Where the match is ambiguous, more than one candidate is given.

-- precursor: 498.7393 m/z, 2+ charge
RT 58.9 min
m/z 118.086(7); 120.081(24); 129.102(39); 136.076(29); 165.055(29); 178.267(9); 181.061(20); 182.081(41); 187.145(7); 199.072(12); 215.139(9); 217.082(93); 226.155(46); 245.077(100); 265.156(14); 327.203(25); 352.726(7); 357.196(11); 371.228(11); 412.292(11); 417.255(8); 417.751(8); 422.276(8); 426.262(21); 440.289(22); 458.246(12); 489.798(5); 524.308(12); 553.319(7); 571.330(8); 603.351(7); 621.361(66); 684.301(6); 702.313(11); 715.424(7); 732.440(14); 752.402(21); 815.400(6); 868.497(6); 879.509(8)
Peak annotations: 136.076: imm(Y); 182.081: y1; 187.145: internal TL-CO; 215.139: internal TL; 217.082: a2; 226.155: internal PK; 245.077: b2; 327.203: internal PKT; 357.196: internal MPK; 440.289: internal PKTL; 458.246: internal MPKT; 524.308: y4; 603.351: y5-H2O; 621.361: y5; 684.301: b6-H2O; 702.313: b6; 752.402: y6; 815.400: b7
Likeliest peptide: DEMPKTLY - high
PTMs: none; Monoisotopic mass: 995.4634 Da; Precursor mass error: +0.7 ppm; Share of listed intensity explained: 65%; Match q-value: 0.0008; From protein: Cytotoxic granule associated RNA binding protein TIA1 (TIA1, P31483); Species: Homo sapiens; Precursor neutral mass: 995.464 Da; Residues whose order the peaks leave open: D1-E2, K5-T6

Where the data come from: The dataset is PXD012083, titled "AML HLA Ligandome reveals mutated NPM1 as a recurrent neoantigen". Source species: Homo sapiens. No protease step here; the peptides were measured undigested. Fragmentation mode: HCD.